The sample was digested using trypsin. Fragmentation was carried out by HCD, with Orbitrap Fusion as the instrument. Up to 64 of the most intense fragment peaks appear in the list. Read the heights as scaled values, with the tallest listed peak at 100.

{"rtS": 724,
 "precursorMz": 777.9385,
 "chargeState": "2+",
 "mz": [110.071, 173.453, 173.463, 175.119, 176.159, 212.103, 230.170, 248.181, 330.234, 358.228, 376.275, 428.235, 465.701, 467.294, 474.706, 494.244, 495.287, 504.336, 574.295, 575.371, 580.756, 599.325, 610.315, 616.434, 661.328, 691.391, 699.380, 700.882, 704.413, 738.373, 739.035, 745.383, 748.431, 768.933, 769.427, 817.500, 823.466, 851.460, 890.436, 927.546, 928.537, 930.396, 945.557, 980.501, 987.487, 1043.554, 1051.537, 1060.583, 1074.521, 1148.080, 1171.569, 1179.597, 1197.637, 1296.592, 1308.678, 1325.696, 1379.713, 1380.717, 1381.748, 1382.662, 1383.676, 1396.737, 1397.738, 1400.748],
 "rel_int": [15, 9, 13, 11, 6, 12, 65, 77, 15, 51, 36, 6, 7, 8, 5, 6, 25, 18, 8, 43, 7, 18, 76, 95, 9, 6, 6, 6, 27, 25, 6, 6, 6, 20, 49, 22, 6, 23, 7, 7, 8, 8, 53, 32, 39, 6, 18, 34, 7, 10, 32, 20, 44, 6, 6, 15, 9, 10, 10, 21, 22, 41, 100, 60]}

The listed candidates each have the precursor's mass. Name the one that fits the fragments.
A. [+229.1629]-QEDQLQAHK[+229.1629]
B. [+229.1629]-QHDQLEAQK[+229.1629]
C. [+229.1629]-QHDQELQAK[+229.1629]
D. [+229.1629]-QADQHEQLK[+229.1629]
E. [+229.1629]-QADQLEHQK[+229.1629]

[+229.1629]-QHDQLEAQK[+229.1629] (B). A count of matched b and y ions gives 5 for A, 17 for B, 13 for C, 5 for D and 7 for E.

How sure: near certain
Labelled peaks:
immonium H: 110.071
cleaved tag: 230.170
a1: 330.234
b1: 358.228
y1: 376.275
a2: 467.294
b2: 495.287
y2: 504.336
y3: 575.371
y8^2: 599.325
b3: 610.315
y4: 704.413
b4: 738.373
precursor-18^2: 768.933
precursor-17^2: 769.427
y5: 817.500
a5: 823.466
b5: 851.460
y6-18: 927.546
y6-17: 928.537
y6: 945.557
b6: 980.501
y7-17: 1043.554
b7: 1051.537
y7: 1060.583
b8: 1179.597
y8: 1197.637